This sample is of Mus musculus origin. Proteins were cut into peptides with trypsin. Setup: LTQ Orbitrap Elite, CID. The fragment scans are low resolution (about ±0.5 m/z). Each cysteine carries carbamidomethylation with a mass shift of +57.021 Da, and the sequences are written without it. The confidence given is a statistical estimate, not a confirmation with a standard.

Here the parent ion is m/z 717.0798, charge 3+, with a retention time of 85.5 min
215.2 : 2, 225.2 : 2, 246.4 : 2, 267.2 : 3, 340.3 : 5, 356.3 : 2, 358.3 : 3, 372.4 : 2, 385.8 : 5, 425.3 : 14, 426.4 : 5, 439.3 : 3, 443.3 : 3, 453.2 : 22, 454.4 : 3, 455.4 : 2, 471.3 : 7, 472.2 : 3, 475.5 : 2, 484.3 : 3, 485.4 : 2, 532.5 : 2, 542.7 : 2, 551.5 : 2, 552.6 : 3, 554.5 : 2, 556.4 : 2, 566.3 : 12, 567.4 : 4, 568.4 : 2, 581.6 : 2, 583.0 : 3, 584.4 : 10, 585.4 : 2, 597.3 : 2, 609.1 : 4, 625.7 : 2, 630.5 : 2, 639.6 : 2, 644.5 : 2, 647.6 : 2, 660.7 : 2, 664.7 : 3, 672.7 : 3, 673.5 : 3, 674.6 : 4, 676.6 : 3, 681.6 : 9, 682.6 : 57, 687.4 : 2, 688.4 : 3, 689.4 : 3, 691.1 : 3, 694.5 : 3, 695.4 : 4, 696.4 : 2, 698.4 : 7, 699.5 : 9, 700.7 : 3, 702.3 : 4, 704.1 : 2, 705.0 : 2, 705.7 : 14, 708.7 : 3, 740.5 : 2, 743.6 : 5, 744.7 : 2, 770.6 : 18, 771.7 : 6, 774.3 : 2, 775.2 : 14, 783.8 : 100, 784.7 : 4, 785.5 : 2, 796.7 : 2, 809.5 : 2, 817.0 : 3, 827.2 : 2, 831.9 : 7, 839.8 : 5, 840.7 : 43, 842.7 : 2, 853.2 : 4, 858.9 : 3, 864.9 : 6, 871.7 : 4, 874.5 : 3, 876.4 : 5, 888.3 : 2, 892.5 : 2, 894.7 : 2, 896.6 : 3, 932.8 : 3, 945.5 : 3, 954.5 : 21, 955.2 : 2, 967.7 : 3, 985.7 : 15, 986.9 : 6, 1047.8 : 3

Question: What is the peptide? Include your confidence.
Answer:
1) EIDILPDRLVNTPSVQLVK [99%]

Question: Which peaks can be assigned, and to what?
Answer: 215.2: a(2); 225.2: b(2)-18; 358.3: b(3); 453.2: b(4)-18; 454.4: b(4)-18+i; 471.3: b(4); 472.2: b(4)+i; 566.3: b(5)-18; 567.4: b(5)-18+i; 584.4: b(5); 585.4: b(5)+i; 673.5: y(6); 681.6: b(12)-18^2 or b(6); 770.6: y(7); 771.7: y(7)+i; 775.2: y(14)-17^2; 783.8: y(14)^2; 871.7: y(8); 954.5: y(17)^2; 985.7: y(9); 986.9: y(9)+i

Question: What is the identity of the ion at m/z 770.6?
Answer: m/z 770.6 is due to y(7), that is, the last 7 residues (PSVQLVK), charge 1+.

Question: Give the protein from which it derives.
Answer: [Pyruvate dehydrogenase (acetyl-transferring)] kinase isozyme 4, mitochondrial (Pdk4, O70571), residues 71 to 89.